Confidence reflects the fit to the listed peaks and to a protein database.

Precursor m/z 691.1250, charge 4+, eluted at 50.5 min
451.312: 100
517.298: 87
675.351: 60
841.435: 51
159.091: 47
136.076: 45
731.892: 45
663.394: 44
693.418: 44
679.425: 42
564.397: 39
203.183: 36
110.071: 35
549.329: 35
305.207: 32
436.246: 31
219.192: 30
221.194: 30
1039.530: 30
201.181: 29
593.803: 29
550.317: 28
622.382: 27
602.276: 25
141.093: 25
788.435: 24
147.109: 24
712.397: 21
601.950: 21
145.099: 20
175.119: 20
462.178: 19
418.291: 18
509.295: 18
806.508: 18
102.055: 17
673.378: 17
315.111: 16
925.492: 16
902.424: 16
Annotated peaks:
102.055,immonium E
451.312,y1
517.298,y6(2+)
550.317,b3
663.394,b4
675.351,y9(2+)
731.892,y10(2+)
788.435,y11(2+)
925.492,b6
1039.530,b7
Interpretation: (itraq8)-SGTIFDNFLISNDPEEARK(itraq8) (near certain, 99%)
Formula: C108[13C]14H193N31[15N]2O39
Precursor error: +6.0 ppm
Matched intensity: 34%
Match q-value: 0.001
Order not fixed by the main ion series: S1-T3, F5-D6, S11-D13, P14-R18

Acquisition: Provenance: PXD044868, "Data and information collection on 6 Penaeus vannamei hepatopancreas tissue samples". Sample species: Penaeus vannamei. Sample conditions: material: hepatopancreas; treatment: white spot syndrome virus infection; time: 12 h post infection. Protease: trypsin. What were the spectra measured on? Q Exactive HF.